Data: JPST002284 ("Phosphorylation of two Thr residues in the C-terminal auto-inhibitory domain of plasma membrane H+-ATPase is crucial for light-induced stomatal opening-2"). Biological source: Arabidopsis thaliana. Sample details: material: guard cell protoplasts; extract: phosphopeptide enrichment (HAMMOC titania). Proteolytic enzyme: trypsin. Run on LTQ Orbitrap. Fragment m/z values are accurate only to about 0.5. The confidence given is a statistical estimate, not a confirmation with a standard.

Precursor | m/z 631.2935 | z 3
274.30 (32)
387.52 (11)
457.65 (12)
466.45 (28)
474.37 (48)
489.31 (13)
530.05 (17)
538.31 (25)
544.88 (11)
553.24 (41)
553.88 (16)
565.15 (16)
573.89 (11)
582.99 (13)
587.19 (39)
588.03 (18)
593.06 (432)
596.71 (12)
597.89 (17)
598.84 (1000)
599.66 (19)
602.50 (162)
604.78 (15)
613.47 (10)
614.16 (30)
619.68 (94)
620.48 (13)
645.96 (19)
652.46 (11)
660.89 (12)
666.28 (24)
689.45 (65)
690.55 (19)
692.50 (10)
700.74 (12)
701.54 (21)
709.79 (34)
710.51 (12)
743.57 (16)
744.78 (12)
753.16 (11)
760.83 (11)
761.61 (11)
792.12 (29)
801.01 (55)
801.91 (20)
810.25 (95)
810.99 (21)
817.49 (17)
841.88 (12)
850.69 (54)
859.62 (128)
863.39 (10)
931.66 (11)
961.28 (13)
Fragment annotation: y2+ (274.30), y8++ (466.45), y4+ (474.37), b10-H3PO4++ (553.24), precursor-H3PO4+++ (598.84), y5+ or b10++ (602.50), b6+ (666.28), y6+ (689.45), y6+ isotope (690.55), b12++ (709.79), b14-H2O++ (801.01), b14++ or b15-H3PO4++ (810.25), b15++ (859.62)
Sequence: HLEASQS(ph)QNQSQSIVR (moderate); HLEAS(ph)QSQNQSQSIVR (very weak)
Neutral mass: 1890.859 Da